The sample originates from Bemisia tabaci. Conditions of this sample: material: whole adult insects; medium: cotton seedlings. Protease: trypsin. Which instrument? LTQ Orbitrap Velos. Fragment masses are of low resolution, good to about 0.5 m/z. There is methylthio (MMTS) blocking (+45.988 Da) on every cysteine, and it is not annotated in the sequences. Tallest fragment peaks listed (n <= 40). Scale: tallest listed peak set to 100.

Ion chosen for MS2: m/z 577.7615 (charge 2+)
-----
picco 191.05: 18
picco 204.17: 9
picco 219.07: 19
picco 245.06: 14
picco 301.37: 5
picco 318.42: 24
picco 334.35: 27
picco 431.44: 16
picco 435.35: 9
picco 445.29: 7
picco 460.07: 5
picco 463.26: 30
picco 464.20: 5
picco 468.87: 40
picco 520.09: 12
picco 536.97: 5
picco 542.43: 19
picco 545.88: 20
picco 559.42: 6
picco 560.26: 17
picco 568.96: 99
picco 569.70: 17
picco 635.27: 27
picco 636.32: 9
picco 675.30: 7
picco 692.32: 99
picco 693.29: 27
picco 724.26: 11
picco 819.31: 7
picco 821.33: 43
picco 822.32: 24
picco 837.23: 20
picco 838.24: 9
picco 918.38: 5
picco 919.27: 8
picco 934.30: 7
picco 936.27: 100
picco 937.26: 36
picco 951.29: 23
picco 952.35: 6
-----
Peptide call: AFDEGGM(+15.99)INGK (0.99)
Mods: oxidation on M7
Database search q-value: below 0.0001
Protein: EF-hand domain-containing protein (BEMITA_LOCUS13021, A0A9P0FA61)
Protein's organism: Bemisia tabaci
Observed mass: 1153.508 Da
Residues whose order the peaks leave open: G6-M7, G10-K11
What each peak is:
  191.05 a2
  204.17 y2
  219.07 b2
  318.42 y6++ or y3
  334.35 b3
  431.44 y4
  445.29 b4-H2O
  463.26 b4
  464.20 b4 iso1
  468.87 y9++
  520.09 b5
  542.43 y10++
  559.42 b6-H2O
  568.96 precursor-H2O++
  635.27 y6
  636.32 y6 iso1
  675.30 y7-NH3
  692.32 y7
  693.29 y7 iso1
  724.26 b7
  819.31 b8-H2O
  821.33 y8
  822.32 y8 iso1
  837.23 b8
  838.24 b8 iso1
  918.38 y9-H2O
  919.27 y9-NH3
  934.30 b9-NH3
  936.27 y9
  937.26 y9 iso1
  951.29 b9
  952.35 b9 iso1